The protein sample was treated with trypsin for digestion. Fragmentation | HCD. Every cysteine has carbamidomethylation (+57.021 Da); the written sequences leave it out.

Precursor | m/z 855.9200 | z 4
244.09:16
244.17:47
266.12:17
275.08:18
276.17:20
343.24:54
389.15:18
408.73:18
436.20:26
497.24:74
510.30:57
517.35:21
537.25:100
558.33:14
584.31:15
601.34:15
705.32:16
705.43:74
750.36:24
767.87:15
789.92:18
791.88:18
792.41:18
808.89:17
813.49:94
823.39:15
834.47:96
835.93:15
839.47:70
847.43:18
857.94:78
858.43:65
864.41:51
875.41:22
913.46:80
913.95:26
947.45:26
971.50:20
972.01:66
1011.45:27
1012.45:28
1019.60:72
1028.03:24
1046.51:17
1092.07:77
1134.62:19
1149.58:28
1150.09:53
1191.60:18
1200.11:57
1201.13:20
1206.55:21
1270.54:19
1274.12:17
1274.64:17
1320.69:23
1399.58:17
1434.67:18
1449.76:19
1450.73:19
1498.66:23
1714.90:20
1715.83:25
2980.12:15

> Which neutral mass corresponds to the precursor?
3419.651 Da, obtained as 4 × (m/z − 1.00728).

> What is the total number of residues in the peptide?
Residue count: 29.

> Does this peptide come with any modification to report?
Yes, as follows: carbamylation on the N-terminus.

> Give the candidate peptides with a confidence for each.
  (carb)-KTQTVCNFTDGALVQHQEWDGKESTITRK | 99%

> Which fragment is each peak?
- DGA internal, 244.09
- y7-H2O(2+), 408.73
- y9(2+), 510.30
- y4, 517.35
- b5-NH3, 584.31
- b5, 601.34
- y6, 705.43
- y7, 834.47
- y14(2+), 857.94
- b7, 875.41
- y15-NH3(2+), 913.46
- b16-NH3(2+), 913.95
- y16(2+), 971.50
- y9, 1019.60
- y17(2+), 1028.03
- y19(2+), 1092.07
- y10, 1134.62
- y20(2+), 1149.58
- y20(2+) M+1, 1150.09
- y21-NH3(2+), 1191.60
- y21(2+), 1200.11
- y11, 1320.69
- y12, 1449.76

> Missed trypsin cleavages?
Yes, 3: after K1, K22 and R28.

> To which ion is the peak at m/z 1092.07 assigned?
Peak m/z 1092.07 -> y19(2+): the last 19 residues (GALVQHQEWDGKESTITRK), charge 2+.

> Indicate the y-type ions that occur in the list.
y4, y6, y7, y9, y10, y11, y12, y14, y16, y17, y19, y20 and y21.

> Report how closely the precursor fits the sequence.
We calculate m/z 855.9205, so the error is -0.6 ppm.